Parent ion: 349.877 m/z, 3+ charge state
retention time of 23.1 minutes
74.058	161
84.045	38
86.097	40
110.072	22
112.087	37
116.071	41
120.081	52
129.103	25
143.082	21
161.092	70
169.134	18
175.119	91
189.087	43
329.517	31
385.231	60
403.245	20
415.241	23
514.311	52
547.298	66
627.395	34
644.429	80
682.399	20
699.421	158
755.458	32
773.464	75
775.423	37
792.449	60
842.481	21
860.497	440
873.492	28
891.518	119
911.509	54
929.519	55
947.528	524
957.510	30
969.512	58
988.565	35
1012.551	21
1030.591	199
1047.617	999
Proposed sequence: RVFSGVARR [0.90]
Theoretical neutral mass: 1046.6097 Da; Matched intensity: 39%; Bonds covered: 5 of 8; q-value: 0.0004; Organism: Homo sapiens; Measured neutral mass: 1046.609 Da
Ions assigned:
1047.62,precursor
891.52,y8
175.12,y1
547.30,b5
792.45,y7
385.23,b3-H2O
120.08,F immonium
112.09,R-NH3 immonium
775.42,y7-NH3
403.25,b3

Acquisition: Organism of origin: Homo sapiens. Experimental condition: extract: MHC class I immunoprecipitated peptides. Which protease was used? None; the peptides were measured undigested. Spectra were acquired on orbitrap.